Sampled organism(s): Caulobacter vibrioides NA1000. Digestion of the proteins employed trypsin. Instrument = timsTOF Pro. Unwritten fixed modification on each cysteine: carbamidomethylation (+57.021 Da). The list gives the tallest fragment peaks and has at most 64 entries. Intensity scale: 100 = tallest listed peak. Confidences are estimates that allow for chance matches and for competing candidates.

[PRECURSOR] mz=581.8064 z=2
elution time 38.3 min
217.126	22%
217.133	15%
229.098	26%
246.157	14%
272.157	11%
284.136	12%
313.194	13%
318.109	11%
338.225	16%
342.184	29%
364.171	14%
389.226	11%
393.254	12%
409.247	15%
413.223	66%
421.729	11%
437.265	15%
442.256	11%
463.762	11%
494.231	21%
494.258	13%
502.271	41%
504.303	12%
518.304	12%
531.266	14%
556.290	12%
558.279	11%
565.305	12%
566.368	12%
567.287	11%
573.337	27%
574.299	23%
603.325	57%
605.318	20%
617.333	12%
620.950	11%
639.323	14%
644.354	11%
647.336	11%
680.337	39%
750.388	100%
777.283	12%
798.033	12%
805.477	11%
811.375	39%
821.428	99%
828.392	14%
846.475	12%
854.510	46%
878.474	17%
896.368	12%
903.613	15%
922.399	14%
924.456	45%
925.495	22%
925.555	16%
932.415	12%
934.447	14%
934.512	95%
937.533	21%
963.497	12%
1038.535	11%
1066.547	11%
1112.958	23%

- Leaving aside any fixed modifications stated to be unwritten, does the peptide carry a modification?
  Negative.

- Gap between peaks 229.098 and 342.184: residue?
  The two peaks differ by 113.086; this matches leucine or isoleucine (L/I), residue mass 113.084.

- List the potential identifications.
  PMIAFTAAGGAR
Confidence: firm

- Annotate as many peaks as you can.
  750.388 is y8 | 821.428 is y9 | 934.512 is y10 | 413.223 is b4 | 603.325 is y7 | 502.271 is y6 | 342.184 is b3 | 229.098 is b2 | 246.157 is y2